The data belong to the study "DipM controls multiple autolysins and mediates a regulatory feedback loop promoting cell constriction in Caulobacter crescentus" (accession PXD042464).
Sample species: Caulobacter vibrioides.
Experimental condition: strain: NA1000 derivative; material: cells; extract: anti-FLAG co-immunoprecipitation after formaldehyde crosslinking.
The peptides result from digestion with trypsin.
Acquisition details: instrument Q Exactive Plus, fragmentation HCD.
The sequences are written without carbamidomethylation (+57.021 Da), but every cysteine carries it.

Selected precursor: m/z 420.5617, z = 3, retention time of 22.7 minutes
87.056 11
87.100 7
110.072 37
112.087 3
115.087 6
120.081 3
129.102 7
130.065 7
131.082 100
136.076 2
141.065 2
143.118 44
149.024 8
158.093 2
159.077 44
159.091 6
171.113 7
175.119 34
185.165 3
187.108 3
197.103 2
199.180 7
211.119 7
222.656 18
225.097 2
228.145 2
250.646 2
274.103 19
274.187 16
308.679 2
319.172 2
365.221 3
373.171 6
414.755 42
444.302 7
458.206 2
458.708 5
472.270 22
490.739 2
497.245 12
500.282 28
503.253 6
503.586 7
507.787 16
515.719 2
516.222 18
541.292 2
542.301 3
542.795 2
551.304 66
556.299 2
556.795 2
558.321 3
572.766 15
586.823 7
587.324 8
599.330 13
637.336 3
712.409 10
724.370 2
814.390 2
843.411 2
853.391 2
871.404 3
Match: SASADVIGDRLR
Estimated probability: 99%
Formula: C51H90N18O19 | Precursor mass error: +0.2 ppm | Explained intensity: 65% | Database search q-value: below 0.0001 | From protein: GDP-mannose 4,6-dehydratase (gmd, H7C7I0) | Protein's organism: Caulobacter vibrioides | Measured neutral mass: 1258.663 Da | Residues the ladder does not order: G8-D9, R10-L11
Peak assignments:
immonium R-NH3: 112.087
a2: 131.082
b2-H2O: 141.065
internal IG-CO: 143.118
y1-NH3: 158.093
b2: 159.077
internal IG: 171.113
y1: 175.119
y3²⁺: 222.656
internal SAD: 274.103
y5²⁺: 308.679
y6²⁺: 365.221
internal SADV: 373.171
y7²⁺: 414.755
y3: 444.302
y8²⁺: 472.270
y9²⁺: 507.787
y4-NH3: 542.301
y10-NH3²⁺: 542.795
y10²⁺: 551.304
y11²⁺: 586.823
y11²⁺ isotope: 587.324
y5-NH3: 599.330
y6-NH3: 712.409